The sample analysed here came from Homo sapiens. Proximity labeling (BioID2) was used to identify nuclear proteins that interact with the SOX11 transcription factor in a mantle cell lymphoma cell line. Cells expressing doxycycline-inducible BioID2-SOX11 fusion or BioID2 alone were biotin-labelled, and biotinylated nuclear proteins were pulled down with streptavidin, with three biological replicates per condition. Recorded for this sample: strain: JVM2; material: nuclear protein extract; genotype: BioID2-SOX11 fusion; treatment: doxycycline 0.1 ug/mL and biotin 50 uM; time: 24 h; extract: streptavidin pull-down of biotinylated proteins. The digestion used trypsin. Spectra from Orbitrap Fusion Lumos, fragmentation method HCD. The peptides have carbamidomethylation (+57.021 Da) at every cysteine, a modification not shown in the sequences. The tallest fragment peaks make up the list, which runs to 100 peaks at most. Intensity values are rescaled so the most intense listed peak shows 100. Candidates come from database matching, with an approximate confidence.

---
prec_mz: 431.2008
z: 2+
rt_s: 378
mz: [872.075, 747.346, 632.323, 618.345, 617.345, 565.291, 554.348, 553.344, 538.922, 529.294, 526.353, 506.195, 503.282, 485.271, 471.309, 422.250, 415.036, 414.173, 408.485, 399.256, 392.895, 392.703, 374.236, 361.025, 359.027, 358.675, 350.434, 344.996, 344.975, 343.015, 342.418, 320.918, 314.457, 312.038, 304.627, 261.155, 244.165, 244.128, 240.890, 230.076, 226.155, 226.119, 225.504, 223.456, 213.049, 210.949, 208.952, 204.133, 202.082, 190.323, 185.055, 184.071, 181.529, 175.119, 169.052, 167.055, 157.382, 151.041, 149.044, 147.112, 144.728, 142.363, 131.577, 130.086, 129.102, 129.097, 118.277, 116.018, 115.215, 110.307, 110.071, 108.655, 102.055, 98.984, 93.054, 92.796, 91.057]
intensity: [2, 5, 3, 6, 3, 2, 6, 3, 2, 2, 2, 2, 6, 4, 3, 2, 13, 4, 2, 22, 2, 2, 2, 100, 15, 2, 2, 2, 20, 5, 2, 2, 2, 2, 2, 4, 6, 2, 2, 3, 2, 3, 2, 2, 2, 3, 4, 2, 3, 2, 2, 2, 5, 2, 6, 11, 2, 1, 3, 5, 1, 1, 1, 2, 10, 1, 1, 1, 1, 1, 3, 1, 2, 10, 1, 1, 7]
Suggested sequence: NDEELNK, probable
Mods: none
Chemical formula: C34H56N10O16
Calculated mass: 860.3876 Da
Matched intensity: 13%
Bond coverage: 6 of 6
Stretches of unproven order: none
Fragment annotation: imm(E) 102.055, y1-H2O 129.102, y1-NH3 130.086, y1 147.112, a2 202.082, b2-NH3 213.049, b2 230.076, y2-NH3 244.128, y2 261.155, y3 374.236, y4-H2O 485.271, y4 503.282, y5 632.323, y6 747.346